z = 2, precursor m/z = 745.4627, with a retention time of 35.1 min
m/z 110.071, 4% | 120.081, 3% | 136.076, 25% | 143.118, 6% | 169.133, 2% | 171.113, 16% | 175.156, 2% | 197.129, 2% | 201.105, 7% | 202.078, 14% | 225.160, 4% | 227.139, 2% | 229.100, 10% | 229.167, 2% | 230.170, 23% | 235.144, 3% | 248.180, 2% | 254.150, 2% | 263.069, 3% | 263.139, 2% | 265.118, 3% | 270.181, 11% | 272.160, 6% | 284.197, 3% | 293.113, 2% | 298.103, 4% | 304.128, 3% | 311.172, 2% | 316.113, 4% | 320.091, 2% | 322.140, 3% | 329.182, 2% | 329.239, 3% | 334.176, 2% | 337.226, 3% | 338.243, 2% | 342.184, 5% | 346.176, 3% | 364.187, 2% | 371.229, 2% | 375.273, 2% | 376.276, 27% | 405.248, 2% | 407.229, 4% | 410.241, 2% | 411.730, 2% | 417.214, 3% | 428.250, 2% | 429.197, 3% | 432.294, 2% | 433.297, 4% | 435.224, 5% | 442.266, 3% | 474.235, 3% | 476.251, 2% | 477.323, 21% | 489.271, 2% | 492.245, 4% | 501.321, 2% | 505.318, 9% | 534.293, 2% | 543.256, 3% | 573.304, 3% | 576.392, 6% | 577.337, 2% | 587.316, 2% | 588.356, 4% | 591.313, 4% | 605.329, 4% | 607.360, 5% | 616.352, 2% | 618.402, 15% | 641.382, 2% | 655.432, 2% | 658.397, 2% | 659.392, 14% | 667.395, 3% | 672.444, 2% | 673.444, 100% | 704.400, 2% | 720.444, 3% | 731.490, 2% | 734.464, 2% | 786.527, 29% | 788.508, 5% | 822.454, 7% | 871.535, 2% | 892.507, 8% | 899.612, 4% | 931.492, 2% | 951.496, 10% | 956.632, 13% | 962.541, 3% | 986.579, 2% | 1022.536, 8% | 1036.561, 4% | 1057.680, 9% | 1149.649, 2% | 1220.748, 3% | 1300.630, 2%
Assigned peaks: 376.28 [y1], 477.32 [y2], 576.39 [y3], 673.44 [y4], 786.53 [y5], 899.61 [y6], 956.63 [y7], 1057.68 [y8], 1220.75 [y9], 171.11 [b2], 270.18 [b3], 534.29 [b5], 591.31 [b6], 704.40 [b7], 655.43 [y4-H2O], 573.30 [b6-H2O], 143.12 [a2], 169.13 [internal PV-CO], 197.13 [internal PV], 235.14 [internal VY-CO], 254.15 [internal TGI-H2O], 263.14 [internal VY], 265.12 [internal YT], 272.16 [internal TGI], 284.20 [internal GIL], 304.13 [internal YTG-H2O], 322.14 [internal YTG], 334.18 [internal AVY], 346.18 [internal VYT-H2O], 364.19 [internal VYT], 435.22 [internal AVYT], 136.08 [Y immonium], 230.17 [intact tag]
Best hit: VAVYTGILPVTK(tmt) - confident, 99%
Chemical formula: C68[13C]4H121N14[15N]O18 | Calculated monoisotopic mass: 1488.9119 Da | Mass error: -0.7 ppm | Explained intensity: 58% | Backbone bonds with an ion: 10 of 11 | Neutral mass: 1488.911 Da | Stretches of unproven order: V1-A2

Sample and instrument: The material is from Chryseobacterium sp. P567. Experimental condition: strain: WX1; material: cells; time: 24 h; medium: doxycycline degradation medium. Cleavage enzyme: trypsin. Instrument = Orbitrap Exploris 480; fragmentation = HCD.